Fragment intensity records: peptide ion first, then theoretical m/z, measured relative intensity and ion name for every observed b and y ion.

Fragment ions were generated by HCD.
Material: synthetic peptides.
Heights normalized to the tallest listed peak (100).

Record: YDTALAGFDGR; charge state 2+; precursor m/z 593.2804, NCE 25
175.119/1 (y1)
232.140/13 (y2)
279.098/27 (b2)
347.167/5 (y3)
368.193/3 (y7++)
380.145/17 (b3)
403.711/1 (y8++)
451.182/13 (b4)
454.235/6 (y9++)
494.236/8 (y4)
551.257/73 (y5)
564.266/12 (b5)
622.294/100 (y6)
635.304/8 (b6)
692.325/1 (b7)
735.378/56 (y7)
806.416/25 (y8)
839.393/1 (b8)
907.463/29 (y9)
954.420/1 (b9)
1022.490/8 (y10)

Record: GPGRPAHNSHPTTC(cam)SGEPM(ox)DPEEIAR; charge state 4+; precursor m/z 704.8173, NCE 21
246.156/1 (y2)
357.693/9 (y6++)
359.240/1 (y3)
415.206/2 (y7++)
506.247/1 (b10++)
537.250/100 (y9++)
538.911/2 (b16+++)
581.925/17 (b17+++)
614.276/2 (b18+++)
663.288/4 (b19+++)
701.630/8 (b20+++)
714.378/12 (y6)
735.836/3 (b14++)
779.352/3 (b15++)
807.863/5 (b16++)
820.010/1 (b23+++)
829.405/8 (y7)
872.384/79 (b17++)
976.440/2 (y8)
1051.942/4 (b20++)
1073.493/9 (y9)

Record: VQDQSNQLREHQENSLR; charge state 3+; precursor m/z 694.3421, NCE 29
175.119/9 (y1)
228.134/12 (b2)
584.794/5 (y9++)
746.379/5 (y6)
762.387/6 (y12++)
805.903/14 (y13++)
869.933/23 (y14++)
927.446/100 (y15++)
991.475/13 (y16++)

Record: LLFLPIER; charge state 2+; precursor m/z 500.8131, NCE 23
175.119/1 (y1)
227.175/61 (b2)
257.653/6 (y4++)
304.162/1 (y2)
314.195/1 (y5++)
374.244/36 (b3)
387.729/8 (y6++)
444.271/4 (y7++)
487.328/8 (b4)
514.298/79 (y4)
627.382/24 (y5)
774.451/100 (y6)
887.535/6 (y7)

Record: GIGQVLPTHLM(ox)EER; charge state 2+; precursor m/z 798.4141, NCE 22
171.113/4 (b2)
175.119/5 (y1)
228.134/2 (b3)
304.162/8 (y2)
356.193/9 (b4)
433.204/1 (y3)
455.261/23 (b5)
514.745/5 (y8++)
568.345/40 (b6)
571.287/7 (y9++)
580.240/4 (y4)
620.821/5 (y10++)
665.398/2 (b7)
684.851/4 (y11++)
693.324/6 (y5)
713.361/31 (y12++)
769.903/3 (y13++)
830.383/4 (y6)
903.505/3 (b9)
931.430/3 (y7)
1016.589/3 (b10)
1028.483/100 (y8)
1141.567/32 (y9)
1240.635/11 (y10)
1292.667/5 (b12)
1421.709/3 (b13)